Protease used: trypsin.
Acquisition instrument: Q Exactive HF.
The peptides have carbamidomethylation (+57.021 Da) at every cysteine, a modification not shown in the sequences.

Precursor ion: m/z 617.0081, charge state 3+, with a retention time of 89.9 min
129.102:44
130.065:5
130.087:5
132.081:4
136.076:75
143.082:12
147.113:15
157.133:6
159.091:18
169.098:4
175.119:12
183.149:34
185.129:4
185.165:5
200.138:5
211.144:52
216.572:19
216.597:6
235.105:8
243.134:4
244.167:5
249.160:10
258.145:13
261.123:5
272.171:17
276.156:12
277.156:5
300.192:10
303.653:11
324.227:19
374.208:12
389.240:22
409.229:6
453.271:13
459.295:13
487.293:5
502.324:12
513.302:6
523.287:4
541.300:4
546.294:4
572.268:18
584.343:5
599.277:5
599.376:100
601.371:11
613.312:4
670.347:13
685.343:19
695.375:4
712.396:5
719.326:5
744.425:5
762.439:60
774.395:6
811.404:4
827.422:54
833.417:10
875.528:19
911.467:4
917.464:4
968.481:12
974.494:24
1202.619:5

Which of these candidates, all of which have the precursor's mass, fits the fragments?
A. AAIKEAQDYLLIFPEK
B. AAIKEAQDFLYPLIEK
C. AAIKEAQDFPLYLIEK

B, namely AAIKEAQDFLYPLIEK.

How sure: 99%
Peak identities: y5+ (599.376); imm. Y (136.076); y6+ (762.439); b8+ (827.422); internal PL (211.144); y1-H2O+ (129.102); internal PL-CO (183.149); b9+ (974.494); y3+ (389.240); y7+ (875.528); internal PLI (324.227); y1+ (147.113); y2-H2O+ (258.145); internal PLIE (453.271); internal LYP (374.208); y4+ (502.324); b2+ (143.082); y2+ (276.156); internal LY-CO (249.160); y5++ (300.192); internal AI-CO (157.133); b5+ (513.302); internal LYPL (487.293); b6+ (584.343); y6-H2O+ (744.425); internal LY (277.156); b7+ (712.396); internal YP (261.123); y1-NH3+ (130.087); internal IE (243.134); internal AI (185.129); b7-NH3+ (695.375)